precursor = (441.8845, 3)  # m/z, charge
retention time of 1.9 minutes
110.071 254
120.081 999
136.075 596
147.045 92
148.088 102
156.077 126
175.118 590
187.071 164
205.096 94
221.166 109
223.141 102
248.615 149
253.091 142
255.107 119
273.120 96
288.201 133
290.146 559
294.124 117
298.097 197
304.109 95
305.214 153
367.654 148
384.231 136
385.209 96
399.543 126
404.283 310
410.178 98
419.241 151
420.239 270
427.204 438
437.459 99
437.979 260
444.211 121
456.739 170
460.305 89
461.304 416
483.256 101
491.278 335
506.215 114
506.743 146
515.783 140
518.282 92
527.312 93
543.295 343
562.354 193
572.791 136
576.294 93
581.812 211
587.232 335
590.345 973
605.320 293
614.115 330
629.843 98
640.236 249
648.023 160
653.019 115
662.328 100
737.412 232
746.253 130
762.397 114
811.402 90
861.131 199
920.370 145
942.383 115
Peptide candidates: {"(+304.21)-VGEFC(+57.02)HN(+0.98)R": 0.99}
Calculated monoisotopic mass: 1322.6362 Da | Precursor mass error: -3.4 ppm | Share of listed intensity explained: 49% | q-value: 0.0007 | Protein: Ubiquitin-like modifier-activating enzyme 1 (UBA1, P22314) | Position in protein: 175-182 | Taxon: Homo sapiens | Measured neutral mass: 1322.632 Da | Order taken from the database: none
Peak labels:
mz,ion
120.081,imm. F
590.345,b3
175.118,y1
290.146,y2
427.204,y3
461.304,b2
587.232,y4
404.283,b1
110.071,imm. H
737.412,b4
298.097,internal C(+57.02)H
562.354,a3
187.071,internal GE
305.214,tag ion
367.654,y5 2+
920.370,y7
253.091,internal HN(+0.98)
294.124,y4 2+
662.328,parent 2+
410.178,y3-NH3
273.120,y2-NH3

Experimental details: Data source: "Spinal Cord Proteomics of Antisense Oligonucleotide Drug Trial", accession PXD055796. Species sampled: Homo sapiens. Experimental condition: run type: fraction series; material: spinal cord tissue; extract: high-pH reversed-phase peptide fraction; fraction: 55. Digested with trypsin. Instrument and fragmentation method: Orbitrap Astral, HCD.